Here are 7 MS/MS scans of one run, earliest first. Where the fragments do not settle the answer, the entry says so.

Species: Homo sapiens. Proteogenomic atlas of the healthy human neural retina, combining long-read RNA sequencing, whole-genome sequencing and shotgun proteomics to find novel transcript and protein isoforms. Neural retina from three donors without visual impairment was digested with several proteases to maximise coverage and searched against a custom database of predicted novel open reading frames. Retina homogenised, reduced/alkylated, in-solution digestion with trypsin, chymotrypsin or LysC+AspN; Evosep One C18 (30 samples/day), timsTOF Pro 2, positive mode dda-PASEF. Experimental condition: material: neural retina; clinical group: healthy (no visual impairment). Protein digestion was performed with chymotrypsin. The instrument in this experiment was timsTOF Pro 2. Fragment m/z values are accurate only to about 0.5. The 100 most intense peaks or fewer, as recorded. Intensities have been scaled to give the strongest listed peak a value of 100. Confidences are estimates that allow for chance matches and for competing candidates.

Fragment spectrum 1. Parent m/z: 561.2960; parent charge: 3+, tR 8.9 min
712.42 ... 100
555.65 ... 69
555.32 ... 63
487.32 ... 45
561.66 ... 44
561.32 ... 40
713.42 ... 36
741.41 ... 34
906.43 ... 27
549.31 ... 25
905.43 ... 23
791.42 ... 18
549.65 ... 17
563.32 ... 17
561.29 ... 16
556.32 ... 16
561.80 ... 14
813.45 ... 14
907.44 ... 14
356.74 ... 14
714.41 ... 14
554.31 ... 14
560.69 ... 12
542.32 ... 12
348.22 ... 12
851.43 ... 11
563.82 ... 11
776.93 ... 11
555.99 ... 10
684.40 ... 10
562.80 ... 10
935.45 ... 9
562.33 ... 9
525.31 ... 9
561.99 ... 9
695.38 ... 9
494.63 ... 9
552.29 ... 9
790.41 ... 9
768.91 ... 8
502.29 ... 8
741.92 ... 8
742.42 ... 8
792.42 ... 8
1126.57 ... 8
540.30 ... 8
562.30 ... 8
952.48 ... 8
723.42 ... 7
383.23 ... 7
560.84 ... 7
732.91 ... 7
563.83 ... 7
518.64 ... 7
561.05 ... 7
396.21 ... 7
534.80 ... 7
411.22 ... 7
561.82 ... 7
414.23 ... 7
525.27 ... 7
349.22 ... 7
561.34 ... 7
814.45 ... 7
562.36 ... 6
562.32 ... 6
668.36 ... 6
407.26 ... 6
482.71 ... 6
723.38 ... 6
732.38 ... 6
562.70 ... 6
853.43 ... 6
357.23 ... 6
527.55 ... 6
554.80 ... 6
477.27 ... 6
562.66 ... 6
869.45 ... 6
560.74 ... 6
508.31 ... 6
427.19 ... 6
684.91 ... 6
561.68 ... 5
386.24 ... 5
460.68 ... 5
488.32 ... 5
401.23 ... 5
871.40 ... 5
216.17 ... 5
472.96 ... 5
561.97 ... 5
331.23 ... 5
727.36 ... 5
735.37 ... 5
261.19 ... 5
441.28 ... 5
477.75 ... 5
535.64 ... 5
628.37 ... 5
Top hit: EADLKPSQTPQPKDK
Confidence: confident
Other candidates: none
Mods: none | Chemical formula: C72H120N20O26 | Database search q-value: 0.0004
Marked peaks: y4 = 487.32 | y6 = 712.42 | y6^2 = 356.74 | y7 = 813.45 | y7^2 = 407.26 | y10^2 = 563.32 | y14^2 = 776.93 | b8 = 869.45 | y6-NH3 = 695.38 | y10-H2O^2 = 554.31 | b4-H2O = 411.22 | b5-NH3 = 540.30 | b8-H2O = 851.43 | b10-H2O^2 = 525.31 | b7 or y13^2 = 741.41 | prec-H2O^3 = 555.65 | y4 iso1 = 488.32 | y6 iso1 = 713.42 | y7 iso1 = 814.45

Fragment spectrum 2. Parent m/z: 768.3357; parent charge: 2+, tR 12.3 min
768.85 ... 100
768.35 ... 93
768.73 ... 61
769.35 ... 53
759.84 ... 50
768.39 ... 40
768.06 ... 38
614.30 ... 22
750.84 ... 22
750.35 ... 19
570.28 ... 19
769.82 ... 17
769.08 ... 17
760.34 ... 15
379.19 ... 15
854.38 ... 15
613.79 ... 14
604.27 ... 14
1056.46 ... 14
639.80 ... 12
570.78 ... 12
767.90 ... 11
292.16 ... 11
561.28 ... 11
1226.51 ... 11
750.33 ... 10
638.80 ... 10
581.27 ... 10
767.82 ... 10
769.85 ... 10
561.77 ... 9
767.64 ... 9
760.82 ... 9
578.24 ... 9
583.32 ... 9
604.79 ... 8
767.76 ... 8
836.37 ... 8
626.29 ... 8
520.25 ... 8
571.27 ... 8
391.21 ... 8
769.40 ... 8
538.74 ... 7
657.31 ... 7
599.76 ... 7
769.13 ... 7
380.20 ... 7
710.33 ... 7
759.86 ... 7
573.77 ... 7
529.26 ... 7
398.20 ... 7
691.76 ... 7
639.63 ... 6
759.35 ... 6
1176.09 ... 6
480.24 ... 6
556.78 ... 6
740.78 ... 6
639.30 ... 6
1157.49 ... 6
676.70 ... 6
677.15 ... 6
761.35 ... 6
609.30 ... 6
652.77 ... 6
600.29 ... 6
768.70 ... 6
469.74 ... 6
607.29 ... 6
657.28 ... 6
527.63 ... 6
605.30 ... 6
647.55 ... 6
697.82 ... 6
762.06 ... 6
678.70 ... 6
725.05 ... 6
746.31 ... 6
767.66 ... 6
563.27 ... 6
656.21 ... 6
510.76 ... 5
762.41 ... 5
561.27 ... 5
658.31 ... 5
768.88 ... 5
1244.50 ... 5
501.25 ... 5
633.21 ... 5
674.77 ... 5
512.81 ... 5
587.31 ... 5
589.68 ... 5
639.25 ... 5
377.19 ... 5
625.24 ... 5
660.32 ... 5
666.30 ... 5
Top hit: AAQHSQSGSTTTSSW
Confidence: confident
Other candidates: none
Mods: none | Chemical formula: C62H94N20O26 | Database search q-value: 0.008
Marked peaks: y2 = 292.16 | y3 = 379.19 | y4 = 480.24 | y5 = 581.27 | b7 = 710.33 | b9 = 854.38 | b11 = 1056.46 | b12 = 1157.49 | b13 = 1244.50 | y5-H2O = 563.27 | b4-NH3 = 391.21 | b8-NH3 = 750.35 | b9-H2O = 836.37 | b13-H2O = 1226.51 | prec-H2O^2 = 759.35

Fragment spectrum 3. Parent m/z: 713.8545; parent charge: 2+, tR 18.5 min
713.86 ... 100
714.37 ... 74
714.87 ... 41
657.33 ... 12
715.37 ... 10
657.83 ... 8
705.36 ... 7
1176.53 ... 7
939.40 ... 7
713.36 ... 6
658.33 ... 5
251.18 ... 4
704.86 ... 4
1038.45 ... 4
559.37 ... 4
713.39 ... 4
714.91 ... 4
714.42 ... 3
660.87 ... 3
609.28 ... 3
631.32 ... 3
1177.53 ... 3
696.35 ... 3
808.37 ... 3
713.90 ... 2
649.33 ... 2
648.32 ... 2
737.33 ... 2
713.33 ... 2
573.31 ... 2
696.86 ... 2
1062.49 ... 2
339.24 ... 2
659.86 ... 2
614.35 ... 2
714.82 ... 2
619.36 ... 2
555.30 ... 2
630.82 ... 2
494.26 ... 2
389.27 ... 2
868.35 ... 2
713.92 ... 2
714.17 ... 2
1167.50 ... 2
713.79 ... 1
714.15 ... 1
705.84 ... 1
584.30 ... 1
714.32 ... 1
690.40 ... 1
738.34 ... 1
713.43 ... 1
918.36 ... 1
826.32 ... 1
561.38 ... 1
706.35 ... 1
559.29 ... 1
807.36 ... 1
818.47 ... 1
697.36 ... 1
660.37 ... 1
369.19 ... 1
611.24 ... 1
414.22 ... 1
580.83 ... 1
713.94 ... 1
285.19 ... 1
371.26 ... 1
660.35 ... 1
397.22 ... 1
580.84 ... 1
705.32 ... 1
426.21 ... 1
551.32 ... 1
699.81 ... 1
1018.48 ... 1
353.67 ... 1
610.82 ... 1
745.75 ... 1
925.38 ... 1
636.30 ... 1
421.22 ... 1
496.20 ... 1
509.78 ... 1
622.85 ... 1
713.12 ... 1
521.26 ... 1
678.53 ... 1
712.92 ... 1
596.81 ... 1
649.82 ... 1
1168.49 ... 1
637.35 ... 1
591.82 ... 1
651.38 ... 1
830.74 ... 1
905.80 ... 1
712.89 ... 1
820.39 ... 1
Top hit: LHNEDQMAVEKL
Confidence: confident
Other candidates: none
Mods: none | Chemical formula: C60H99N17O21S | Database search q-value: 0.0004
Marked peaks: y3 = 389.27 | y5 = 559.37 | y6 = 690.40 | y7 = 818.47 | y9 = 1062.49 | y10 = 1176.53 | y11^2 = 657.33 | b2 = 251.18 | b4 = 494.26 | b5 = 609.28 | b6 = 737.33 | b7 = 868.35 | b8 = 939.40 | b9 = 1038.45 | b10 = 1167.50 | y3-H2O = 371.26 | prec-H2O^2 = 704.86 | b6 iso1 = 738.34 | b10 iso1 = 1168.49 | y10 iso1 = 1177.53

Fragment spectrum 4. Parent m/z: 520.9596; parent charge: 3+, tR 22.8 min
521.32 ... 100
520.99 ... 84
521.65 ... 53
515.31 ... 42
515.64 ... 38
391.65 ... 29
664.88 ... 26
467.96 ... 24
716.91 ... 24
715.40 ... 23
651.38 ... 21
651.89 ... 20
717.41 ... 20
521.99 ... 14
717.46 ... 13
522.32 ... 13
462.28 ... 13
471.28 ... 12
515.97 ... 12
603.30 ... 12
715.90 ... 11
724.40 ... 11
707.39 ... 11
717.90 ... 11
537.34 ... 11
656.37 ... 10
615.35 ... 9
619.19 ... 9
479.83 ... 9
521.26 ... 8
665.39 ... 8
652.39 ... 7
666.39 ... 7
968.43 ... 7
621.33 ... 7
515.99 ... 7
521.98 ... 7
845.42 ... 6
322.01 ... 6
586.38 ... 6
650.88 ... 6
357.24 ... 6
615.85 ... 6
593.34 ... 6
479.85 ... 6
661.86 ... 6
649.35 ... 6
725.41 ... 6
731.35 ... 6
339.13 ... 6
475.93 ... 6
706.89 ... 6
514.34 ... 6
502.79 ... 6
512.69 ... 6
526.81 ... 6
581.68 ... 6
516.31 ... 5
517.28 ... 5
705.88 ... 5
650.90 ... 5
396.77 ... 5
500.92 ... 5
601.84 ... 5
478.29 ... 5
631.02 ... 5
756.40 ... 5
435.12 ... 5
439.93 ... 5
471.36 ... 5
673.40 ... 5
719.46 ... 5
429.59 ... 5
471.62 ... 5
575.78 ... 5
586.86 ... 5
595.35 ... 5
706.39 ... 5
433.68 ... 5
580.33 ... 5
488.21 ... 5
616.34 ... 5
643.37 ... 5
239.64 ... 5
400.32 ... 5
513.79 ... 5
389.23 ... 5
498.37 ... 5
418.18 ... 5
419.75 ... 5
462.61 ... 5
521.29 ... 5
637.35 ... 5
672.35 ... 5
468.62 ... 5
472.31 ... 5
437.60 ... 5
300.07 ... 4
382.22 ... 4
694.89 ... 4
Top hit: KMEVDQLKKEVTL
Confidence: confident
Other candidates: none
Mods: none | Chemical formula: C68H121N17O22S | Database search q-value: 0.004
Marked peaks: y6 = 717.46 | y8^2 = 479.83 | y9^2 = 537.34 | y10^2 = 586.86 | y10^3 = 391.65 | y11^2 = 651.38 | y12^2 = 716.91 | b3 = 389.23 | b4 = 488.21 | b5 = 603.30 | b6 = 731.35 | b10^2 = 615.35 | b11^2 = 664.88 | b12^2 = 715.40 | prec-H2O^3 = 515.31

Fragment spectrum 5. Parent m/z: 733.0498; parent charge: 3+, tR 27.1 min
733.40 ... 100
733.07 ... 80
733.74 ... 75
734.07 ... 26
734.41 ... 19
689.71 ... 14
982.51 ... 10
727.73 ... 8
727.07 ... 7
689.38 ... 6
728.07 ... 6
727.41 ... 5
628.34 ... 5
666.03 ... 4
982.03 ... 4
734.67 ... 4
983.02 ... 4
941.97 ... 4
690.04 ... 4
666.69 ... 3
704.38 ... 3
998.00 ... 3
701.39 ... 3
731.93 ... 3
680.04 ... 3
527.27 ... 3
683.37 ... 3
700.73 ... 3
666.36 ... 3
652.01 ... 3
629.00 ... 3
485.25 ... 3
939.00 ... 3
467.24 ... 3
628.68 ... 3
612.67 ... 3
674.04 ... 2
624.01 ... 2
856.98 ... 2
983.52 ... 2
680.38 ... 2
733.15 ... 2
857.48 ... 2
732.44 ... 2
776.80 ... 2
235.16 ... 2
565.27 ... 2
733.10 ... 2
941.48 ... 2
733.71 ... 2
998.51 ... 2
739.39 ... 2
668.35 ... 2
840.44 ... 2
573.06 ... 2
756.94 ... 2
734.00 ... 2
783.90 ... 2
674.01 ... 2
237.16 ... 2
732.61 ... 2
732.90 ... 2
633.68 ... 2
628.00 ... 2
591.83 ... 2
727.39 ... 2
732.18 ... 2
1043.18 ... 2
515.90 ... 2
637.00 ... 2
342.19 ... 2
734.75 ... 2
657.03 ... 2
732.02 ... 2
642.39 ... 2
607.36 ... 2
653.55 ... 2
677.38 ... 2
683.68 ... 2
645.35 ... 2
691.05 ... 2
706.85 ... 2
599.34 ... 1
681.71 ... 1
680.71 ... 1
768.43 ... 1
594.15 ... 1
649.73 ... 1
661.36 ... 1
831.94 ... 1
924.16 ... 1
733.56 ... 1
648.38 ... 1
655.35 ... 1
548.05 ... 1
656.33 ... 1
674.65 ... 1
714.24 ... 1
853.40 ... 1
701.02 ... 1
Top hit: PHSYPALSAEQKKELSDIAL
Confidence: confident
Other candidates: none
Mods: none | Chemical formula: C98H157N25O32 | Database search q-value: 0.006
Marked peaks: y10^2 = 573.06 | y16^2 = 856.98 | y18^2 = 982.51 | b2 = 235.16 | b4 = 485.25 | b8 = 853.40 | b10^2 = 527.27 | b14^2 = 783.90 | b15^2 = 840.44 | b17^2 = 941.48 | b18^2 = 998.00 | b18^3 = 666.03 | b19^3 = 689.71 | b4-H2O = 467.24 | prec-H2O^3 = 727.07

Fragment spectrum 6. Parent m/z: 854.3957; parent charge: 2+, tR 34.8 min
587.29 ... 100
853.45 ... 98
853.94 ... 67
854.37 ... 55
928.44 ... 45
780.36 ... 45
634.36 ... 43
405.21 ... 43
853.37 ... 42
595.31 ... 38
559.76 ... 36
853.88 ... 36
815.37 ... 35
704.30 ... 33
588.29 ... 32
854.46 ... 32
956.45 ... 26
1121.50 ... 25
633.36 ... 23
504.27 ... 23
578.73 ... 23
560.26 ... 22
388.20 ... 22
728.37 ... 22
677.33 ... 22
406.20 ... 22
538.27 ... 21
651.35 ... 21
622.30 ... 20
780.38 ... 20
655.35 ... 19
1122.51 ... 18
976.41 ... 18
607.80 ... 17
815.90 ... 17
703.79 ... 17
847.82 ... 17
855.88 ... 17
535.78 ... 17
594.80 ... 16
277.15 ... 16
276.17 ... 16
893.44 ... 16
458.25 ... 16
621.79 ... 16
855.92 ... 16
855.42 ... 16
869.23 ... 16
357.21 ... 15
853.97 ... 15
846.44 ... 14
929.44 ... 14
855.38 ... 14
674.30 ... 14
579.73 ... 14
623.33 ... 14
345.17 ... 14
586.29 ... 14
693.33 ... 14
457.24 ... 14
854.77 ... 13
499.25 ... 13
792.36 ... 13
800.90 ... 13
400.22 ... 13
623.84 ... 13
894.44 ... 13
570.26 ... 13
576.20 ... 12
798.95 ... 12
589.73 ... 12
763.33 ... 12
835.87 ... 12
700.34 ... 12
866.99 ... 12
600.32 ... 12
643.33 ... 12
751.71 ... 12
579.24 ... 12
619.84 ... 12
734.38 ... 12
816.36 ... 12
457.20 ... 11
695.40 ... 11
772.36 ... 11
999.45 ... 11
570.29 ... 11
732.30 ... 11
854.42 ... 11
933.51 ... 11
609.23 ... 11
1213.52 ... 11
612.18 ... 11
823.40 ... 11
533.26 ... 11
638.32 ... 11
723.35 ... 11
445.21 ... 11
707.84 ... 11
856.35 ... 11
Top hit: TDIQEPMLSAAQEQF
Confidence: fairly confident
Other candidates: none
Mods: none | Chemical formula: C73H114N18O27S | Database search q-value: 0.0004
Marked peaks: y5 = 622.30 | y6 = 693.33 | y7 = 780.36 | y8 = 893.44 | y10 = 1121.50 | b4 = 458.25 | b5 = 587.29 | b7 = 815.37 | b8 = 928.44 | y2-H2O = 276.17 | y2-NH3 = 277.15 | y3-H2O = 405.21 | y4-H2O = 533.26 | y7-NH3 = 763.33 | b5-NH3 = 570.26 | b5 iso1 = 588.29 | b8 iso1 = 929.44 | y10 iso1 = 1122.51

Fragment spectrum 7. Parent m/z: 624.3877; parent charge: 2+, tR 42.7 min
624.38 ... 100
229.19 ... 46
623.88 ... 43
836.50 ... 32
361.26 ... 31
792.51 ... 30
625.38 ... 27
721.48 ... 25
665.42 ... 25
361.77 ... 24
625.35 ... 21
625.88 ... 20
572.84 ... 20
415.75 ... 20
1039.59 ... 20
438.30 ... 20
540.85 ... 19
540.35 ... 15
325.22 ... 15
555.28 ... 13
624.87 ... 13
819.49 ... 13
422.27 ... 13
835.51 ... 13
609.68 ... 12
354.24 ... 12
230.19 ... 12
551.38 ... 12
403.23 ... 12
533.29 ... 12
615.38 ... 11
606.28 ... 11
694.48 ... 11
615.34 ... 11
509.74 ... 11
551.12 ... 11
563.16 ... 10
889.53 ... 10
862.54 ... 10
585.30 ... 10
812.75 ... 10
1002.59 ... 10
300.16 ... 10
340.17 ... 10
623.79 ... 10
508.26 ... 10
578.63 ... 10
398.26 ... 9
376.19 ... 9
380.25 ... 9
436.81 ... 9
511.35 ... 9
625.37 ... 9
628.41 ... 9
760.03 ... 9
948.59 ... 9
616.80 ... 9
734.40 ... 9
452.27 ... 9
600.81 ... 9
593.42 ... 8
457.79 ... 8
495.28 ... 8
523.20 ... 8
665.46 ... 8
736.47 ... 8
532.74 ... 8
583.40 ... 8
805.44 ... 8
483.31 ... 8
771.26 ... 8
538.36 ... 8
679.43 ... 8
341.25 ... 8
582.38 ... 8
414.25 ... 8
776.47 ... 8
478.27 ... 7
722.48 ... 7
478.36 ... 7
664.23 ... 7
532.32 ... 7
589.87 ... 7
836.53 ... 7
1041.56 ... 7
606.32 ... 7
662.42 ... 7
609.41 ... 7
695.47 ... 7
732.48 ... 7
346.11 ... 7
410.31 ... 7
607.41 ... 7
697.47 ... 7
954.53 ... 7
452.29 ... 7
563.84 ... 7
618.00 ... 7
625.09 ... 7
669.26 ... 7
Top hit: LNLPINIIGLAP
Confidence: tentative
Other candidates: NLPINIIGLAPL - doubtful
Marked peaks under the best match: y3 = 300.16 | y6 = 583.40 | y7 = 697.47 | b4 = 438.30 | b5 = 551.38 | b6 = 665.42 | b9 = 948.59 | y5-H2O = 452.27 | b5-H2O = 533.29 | a4 = 410.31 | prec-H2O^2 = 615.38